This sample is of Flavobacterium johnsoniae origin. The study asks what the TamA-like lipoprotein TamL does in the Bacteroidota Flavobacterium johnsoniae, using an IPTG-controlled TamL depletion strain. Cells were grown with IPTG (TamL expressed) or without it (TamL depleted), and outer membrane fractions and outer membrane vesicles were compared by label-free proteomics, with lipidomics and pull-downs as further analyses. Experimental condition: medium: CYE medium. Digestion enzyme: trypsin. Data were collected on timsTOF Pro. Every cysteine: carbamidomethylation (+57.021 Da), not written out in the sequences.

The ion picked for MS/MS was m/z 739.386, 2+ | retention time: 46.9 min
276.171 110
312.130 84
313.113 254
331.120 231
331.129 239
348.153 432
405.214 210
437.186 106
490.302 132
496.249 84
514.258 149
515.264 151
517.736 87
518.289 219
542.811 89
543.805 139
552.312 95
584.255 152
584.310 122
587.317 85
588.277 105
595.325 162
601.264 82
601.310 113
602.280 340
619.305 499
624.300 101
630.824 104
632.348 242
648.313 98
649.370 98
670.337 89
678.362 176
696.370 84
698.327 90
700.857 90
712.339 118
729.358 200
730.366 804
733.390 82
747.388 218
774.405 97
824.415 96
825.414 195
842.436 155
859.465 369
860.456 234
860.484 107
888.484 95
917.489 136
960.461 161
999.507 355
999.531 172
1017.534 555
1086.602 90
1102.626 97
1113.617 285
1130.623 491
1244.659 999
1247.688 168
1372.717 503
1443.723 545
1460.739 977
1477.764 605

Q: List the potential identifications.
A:
* FKEINNLGTINQS	0.99

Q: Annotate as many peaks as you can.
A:
ion	m/z
y3	348.153
y6	619.305
y9	960.461
b2	276.171
b3	405.214
b4	518.289
b5	632.348
b7	859.465
b9	1017.534
b10	1130.623
b11	1244.659
b12	1372.717
y3-17	331.129
y6-17	602.280
b6-17	729.358
b7-17	842.436
b9-18	999.531
b12-17^2+	678.362
a4	490.302
a10	1102.626
precursor-18^2+	730.366
precursor	1477.764

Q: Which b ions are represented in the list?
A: b2, b3, b4, b5, b7, b9, b10, b11 and b12.